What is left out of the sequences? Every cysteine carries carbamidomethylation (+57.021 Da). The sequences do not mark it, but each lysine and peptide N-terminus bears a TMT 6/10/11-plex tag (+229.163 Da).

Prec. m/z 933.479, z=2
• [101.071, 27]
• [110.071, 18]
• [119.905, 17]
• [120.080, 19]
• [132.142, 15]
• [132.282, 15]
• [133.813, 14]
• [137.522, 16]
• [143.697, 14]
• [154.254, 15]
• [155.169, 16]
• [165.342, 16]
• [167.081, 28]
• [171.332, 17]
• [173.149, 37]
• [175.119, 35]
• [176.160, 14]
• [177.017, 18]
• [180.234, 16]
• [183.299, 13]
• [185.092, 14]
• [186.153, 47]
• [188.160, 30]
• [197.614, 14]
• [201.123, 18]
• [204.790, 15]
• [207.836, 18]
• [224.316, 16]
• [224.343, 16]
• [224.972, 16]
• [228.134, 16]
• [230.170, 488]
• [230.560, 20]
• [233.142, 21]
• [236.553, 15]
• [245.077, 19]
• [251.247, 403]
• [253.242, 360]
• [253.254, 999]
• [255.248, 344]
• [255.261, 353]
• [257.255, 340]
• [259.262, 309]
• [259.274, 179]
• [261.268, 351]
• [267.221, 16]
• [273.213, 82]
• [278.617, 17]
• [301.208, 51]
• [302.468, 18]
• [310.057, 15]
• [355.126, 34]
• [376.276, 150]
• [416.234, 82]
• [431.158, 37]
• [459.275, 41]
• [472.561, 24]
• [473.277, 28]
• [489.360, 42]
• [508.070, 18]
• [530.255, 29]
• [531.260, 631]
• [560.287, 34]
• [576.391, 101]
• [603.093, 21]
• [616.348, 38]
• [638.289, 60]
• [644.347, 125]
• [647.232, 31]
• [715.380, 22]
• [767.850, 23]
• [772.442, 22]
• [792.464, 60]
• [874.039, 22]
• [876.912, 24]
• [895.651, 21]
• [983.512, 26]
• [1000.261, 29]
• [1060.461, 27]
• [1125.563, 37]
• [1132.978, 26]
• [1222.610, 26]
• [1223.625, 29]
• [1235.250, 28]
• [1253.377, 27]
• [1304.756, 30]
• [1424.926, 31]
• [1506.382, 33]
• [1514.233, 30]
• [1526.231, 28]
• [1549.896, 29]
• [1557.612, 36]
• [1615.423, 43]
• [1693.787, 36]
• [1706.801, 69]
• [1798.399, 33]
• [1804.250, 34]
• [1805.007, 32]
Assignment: AN(deam)DLPSMDTDSLK
Certainty: 0.99
PTMs: deamidation on N2
Monoisotopic mass: 1864.9494 Da
Share of listed intensity explained: 26%
Cleavages seen: 9 of 12
Taxon: Mytilus galloprovincialis
Observed mass: 1864.943 Da
Order taken from the database: S6-D8, T9-D10
Assigned peaks:
| m/z | ion |
|---|---|
| 376.276 | y1 |
| 489.360 | y2 |
| 576.391 | y3 |
| 792.464 | y5 |
| 1125.563 | y8 |
| 1222.610 | y9 |
| 301.208 | b1 |
| 416.234 | b2 |
| 531.260 | b3 |
| 644.347 | b4 |
| 273.213 | a1 |
| 616.348 | a4 |
| 230.170 | whole tag |

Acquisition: Sample from Mytilus galloprovincialis. Sample details: material: oocytes; multiplexed conditions: seawater control, DMSO 1.5 M, ethylene glycol 1.5 M, each cryoprotectant with flash freezing or monitored slow freezing; fraction: 3. The protease here was trypsin. The spectra were recorded on LTQ Orbitrap Elite.